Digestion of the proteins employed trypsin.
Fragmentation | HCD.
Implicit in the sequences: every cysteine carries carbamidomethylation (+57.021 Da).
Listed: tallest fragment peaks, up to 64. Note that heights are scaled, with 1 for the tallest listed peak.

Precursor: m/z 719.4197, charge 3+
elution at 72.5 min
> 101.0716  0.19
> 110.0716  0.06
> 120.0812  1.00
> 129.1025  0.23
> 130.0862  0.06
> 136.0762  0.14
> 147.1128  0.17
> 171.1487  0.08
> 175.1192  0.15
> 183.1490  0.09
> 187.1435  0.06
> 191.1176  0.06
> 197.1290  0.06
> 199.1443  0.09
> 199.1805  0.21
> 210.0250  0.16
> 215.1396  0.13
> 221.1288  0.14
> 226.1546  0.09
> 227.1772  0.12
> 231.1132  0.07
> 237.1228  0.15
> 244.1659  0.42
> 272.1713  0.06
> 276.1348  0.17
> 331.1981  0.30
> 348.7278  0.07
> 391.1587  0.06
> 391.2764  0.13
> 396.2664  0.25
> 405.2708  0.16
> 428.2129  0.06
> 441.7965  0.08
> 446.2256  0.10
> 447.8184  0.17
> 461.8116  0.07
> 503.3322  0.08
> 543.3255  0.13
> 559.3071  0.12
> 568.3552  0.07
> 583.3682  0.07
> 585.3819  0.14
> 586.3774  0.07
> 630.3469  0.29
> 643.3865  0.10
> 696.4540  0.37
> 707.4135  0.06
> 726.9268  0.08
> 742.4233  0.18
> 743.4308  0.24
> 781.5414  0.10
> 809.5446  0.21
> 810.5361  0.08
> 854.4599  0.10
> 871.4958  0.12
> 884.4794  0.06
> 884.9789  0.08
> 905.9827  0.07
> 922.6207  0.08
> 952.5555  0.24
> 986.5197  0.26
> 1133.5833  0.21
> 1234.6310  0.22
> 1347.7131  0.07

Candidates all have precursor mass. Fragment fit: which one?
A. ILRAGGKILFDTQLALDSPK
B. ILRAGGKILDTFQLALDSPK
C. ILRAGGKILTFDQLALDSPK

Choice C, ILRAGGKILTFDQLALDSPK. The b and y ions that match come to 20 for A, 20 for B and 22 for C.

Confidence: confident
Fragment annotation: 101.0716 Imm-Q | 120.0812 Imm-F | 129.1025 y1-H2O | 130.0862 y1-NH3 | 147.1128 y1 | 187.1435 int LT-CO | 197.1290 int LT-H2O | 199.1805 a2 | 215.1396 int LT | 226.1546 y2-H2O | 227.1772 b2 | 244.1659 y2 | 331.1981 y3 | 348.7278 b7^2+ | 391.1587 int FDQ | 396.2664 b8-H2O^2+ | 405.2708 b8^2+ | 428.2129 y4-H2O | 446.2256 y4 | 461.8116 b9^2+ | 503.3322 b10-H2O^2+ | 559.3071 y5 | 568.3552 b6 | 630.3469 y6 | 643.3865 b12^2+ | 696.4540 b7 | 707.4135 b13^2+ | 743.4308 y7 | 781.5414 a8 | 809.5446 b8 | 854.4599 y8-NH3 | 871.4958 y8 | 922.6207 b9 | 986.5197 y9 | 1133.5833 y10 | 1234.6310 y11 | 1347.7131 y12